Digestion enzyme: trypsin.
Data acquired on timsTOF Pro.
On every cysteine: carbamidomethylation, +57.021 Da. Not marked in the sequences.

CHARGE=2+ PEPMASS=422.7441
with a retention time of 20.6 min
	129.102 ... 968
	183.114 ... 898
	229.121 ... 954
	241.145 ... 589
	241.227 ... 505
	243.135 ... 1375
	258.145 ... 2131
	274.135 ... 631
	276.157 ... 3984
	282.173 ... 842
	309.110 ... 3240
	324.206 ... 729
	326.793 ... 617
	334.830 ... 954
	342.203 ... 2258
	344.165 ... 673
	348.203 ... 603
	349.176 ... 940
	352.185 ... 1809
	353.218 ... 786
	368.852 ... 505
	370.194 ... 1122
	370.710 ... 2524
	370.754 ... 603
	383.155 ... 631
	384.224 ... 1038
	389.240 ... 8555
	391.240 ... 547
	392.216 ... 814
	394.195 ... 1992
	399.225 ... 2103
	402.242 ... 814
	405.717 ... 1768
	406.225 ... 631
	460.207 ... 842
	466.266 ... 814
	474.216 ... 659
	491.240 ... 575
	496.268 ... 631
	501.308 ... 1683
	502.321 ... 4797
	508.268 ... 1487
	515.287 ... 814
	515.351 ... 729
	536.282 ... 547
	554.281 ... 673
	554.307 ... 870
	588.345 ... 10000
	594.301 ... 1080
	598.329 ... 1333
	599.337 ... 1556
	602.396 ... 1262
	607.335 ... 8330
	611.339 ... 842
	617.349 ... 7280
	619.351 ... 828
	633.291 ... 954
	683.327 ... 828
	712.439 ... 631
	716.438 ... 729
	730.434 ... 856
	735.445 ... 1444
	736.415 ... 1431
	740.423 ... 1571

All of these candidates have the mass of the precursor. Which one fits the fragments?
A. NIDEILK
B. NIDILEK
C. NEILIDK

Which one? B, NIDILEK. Number of matched b and y ions: 3 for A, 5 for B and 1 for C.

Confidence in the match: 0.99
Assignments:
y3	389.240
y5	617.349
y4	502.321
y2	276.157
int(IDI)	342.203
y2-H2O	258.145
y5-H2O	599.337
y1-H2O	129.102
y6	730.434